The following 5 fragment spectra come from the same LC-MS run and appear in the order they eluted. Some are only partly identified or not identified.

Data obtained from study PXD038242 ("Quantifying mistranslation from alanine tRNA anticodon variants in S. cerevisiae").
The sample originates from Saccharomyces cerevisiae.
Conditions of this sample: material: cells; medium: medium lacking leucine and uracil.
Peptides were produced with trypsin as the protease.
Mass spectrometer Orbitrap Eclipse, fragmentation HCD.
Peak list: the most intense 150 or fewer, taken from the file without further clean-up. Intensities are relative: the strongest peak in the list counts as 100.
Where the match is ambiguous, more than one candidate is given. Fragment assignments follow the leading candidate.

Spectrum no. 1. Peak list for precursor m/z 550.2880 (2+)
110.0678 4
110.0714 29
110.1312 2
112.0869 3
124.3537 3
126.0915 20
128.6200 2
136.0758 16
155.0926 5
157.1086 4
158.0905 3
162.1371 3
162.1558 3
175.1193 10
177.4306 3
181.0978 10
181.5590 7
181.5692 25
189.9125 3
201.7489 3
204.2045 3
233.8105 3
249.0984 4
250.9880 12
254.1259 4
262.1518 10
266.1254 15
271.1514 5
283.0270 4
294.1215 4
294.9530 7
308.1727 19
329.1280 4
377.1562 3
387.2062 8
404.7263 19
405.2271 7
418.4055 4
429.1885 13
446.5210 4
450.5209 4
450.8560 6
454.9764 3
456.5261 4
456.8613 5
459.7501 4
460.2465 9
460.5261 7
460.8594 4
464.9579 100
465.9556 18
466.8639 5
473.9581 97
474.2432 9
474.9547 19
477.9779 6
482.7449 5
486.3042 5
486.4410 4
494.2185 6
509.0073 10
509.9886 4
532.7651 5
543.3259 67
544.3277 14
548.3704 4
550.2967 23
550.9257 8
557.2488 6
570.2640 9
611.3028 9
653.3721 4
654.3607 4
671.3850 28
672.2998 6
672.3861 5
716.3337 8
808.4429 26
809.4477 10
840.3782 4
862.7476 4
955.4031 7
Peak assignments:
y1: 175.1193
y4: 543.3259
y5: 671.3850
y6: 808.4429
y6++: 404.7263
b3: 429.1885
b4: 557.2488
y1-H2O: 157.1086
y1-NH3: 158.0905
y5-H2O: 653.3721
y5-NH3: 654.3607
y7-H2O++: 459.7501
y7-NH3++: 460.2465
Imm-H: 110.0714
Imm-R-NH3: 112.0869
Imm-K(ac)-NH3: 126.0915
Imm-Y: 136.0758
y6++ isotope: 405.2271
y4 isotope: 544.3277
y5 isotope: 672.3861
y6 isotope: 809.4477
Sequences that fit:
#1 YQHQPK[+42.0106]TR, 0.60

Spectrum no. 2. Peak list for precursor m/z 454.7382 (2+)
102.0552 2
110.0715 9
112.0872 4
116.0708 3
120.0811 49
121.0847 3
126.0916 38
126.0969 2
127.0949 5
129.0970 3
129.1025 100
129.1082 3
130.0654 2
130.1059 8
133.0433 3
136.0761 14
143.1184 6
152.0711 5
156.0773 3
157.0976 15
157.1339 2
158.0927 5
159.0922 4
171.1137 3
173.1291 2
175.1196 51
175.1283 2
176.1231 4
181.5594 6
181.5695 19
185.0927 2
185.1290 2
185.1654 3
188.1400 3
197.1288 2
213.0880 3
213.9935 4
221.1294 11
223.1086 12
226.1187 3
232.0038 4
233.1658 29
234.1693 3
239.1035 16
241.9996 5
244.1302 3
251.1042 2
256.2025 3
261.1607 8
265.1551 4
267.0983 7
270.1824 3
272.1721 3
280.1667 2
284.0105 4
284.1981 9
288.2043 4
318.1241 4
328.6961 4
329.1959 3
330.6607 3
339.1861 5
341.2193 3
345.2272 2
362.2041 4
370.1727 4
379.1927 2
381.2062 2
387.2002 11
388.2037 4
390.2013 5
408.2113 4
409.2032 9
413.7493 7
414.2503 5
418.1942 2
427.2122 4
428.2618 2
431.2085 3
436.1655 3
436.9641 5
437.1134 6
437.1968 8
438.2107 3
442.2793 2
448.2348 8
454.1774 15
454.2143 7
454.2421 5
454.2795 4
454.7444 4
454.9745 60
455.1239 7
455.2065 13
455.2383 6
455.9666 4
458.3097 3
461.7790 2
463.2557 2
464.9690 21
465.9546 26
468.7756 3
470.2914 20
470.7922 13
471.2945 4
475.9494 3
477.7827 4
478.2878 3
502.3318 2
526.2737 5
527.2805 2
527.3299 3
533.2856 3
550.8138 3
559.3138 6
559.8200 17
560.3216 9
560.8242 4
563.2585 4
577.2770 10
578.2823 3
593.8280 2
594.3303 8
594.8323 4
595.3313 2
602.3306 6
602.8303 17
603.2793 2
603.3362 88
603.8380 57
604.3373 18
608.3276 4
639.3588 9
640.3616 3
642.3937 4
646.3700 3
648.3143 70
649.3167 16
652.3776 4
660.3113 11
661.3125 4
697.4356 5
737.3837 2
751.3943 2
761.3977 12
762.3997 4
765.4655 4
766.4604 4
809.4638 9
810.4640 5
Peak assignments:
y1: 175.1196
y3: 448.2348
y4: 577.2770
y5: 648.3143
y6: 761.3977
y6++: 381.2062
b2: 261.1607
y1-NH3: 158.0927
y2-NH3: 318.1241
y3-NH3: 431.2085
a2: 233.1658
Imm-E: 102.0552
Imm-R-NH3: 112.0872
Imm-F: 120.0811
Imm-C(cam): 133.0433
Imm-F isotope: 121.0847
y1 isotope: 176.1231
a2 isotope: 234.1693
y4 isotope: 578.2823
y5 isotope: 649.3167
y6 isotope: 762.3997
Sequences that fit:
#1 FLAELC[+57.0215]R, 0.80

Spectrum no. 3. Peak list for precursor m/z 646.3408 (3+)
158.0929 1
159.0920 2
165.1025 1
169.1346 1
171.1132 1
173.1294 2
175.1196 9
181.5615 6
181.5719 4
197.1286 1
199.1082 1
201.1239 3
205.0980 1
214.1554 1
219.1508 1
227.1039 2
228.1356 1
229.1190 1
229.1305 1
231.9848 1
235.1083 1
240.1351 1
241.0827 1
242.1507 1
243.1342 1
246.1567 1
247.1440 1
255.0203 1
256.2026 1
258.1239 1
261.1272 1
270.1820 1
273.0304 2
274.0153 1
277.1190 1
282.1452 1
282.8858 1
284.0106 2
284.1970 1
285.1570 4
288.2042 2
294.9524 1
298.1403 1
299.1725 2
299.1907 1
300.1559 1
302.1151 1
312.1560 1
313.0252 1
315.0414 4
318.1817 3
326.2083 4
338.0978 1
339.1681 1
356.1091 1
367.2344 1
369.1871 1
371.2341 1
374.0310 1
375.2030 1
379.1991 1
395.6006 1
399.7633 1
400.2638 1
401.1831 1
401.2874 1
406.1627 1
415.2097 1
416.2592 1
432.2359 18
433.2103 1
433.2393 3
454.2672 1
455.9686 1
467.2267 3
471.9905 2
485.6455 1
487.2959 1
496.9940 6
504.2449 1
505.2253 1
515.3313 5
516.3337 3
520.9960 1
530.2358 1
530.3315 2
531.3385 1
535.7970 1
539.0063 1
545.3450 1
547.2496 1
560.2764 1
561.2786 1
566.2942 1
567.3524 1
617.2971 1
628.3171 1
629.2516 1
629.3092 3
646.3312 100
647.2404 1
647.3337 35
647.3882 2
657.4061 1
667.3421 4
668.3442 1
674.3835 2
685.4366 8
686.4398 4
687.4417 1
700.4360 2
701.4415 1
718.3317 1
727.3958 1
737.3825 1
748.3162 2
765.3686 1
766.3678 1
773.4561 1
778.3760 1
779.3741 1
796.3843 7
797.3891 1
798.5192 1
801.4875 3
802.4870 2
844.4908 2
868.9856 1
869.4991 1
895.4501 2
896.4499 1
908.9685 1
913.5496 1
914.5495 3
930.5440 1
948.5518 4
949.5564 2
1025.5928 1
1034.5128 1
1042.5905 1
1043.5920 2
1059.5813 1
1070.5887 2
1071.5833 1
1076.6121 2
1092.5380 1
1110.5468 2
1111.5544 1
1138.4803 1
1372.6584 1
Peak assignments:
y1: 175.1196
y2: 288.2042
y3: 401.2874
y4: 530.3315
y5: 700.4360
y6: 801.4875
y7: 948.5518
y8: 1076.6121
b2: 247.1440
b4: 505.2253
b6: 748.3162
y1-NH3: 158.0929
y7-H2O: 930.5440
y8-NH3: 1059.5813
b2-H2O: 229.1305
a2: 219.1508
y4 isotope: 531.3385
y5 isotope: 701.4415
y6 isotope: 802.4870
y7 isotope: 949.5564
Sequences that fit:
#1 VFEEQDLQFTK[+42.0106]ELLR, 0.99

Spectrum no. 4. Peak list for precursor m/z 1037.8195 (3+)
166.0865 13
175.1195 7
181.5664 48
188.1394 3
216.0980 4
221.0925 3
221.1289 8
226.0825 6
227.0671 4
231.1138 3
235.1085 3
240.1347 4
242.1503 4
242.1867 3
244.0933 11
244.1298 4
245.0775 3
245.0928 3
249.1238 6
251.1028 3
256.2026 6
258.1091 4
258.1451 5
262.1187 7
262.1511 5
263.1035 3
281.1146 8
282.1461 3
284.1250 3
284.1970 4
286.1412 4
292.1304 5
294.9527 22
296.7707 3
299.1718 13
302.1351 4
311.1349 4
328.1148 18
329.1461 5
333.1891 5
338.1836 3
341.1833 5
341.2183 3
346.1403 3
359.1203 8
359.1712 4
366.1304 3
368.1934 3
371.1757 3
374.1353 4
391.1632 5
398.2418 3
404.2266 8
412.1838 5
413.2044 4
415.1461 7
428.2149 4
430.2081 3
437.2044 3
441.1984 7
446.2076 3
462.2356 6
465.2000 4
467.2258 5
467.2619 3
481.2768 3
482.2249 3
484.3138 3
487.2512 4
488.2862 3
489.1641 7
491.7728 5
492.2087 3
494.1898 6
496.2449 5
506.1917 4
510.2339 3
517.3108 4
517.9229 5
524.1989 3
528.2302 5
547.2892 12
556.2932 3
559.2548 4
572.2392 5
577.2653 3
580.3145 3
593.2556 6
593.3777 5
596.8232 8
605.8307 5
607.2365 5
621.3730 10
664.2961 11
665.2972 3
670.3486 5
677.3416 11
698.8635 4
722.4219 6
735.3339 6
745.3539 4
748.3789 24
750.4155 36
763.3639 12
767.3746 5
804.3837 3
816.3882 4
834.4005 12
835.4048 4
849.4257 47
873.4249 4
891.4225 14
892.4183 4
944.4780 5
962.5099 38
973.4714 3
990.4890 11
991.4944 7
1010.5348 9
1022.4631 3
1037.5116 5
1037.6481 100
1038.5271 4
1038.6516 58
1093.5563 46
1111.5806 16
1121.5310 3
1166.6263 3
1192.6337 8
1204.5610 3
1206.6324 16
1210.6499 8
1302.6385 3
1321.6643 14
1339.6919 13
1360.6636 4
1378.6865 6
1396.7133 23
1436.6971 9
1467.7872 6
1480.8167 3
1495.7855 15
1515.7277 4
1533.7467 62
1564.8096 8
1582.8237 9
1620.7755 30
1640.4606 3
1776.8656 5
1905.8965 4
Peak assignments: none
Sequences that fit: no confident match

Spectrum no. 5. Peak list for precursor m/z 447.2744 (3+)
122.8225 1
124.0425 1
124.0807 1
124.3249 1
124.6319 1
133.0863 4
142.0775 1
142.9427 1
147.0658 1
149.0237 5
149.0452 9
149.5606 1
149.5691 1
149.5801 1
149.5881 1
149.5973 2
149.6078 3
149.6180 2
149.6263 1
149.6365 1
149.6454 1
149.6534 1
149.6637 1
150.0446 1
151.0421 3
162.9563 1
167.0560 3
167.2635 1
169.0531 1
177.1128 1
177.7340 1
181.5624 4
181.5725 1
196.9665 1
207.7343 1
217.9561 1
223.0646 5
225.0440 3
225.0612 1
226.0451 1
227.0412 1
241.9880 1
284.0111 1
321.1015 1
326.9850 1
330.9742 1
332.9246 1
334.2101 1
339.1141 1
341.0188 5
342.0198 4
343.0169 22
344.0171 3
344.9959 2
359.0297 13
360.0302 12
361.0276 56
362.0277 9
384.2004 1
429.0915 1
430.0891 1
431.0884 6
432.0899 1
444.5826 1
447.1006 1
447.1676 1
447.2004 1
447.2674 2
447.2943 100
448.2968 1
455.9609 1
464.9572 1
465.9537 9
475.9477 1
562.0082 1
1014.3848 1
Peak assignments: none
Sequences that fit: no peptide assigned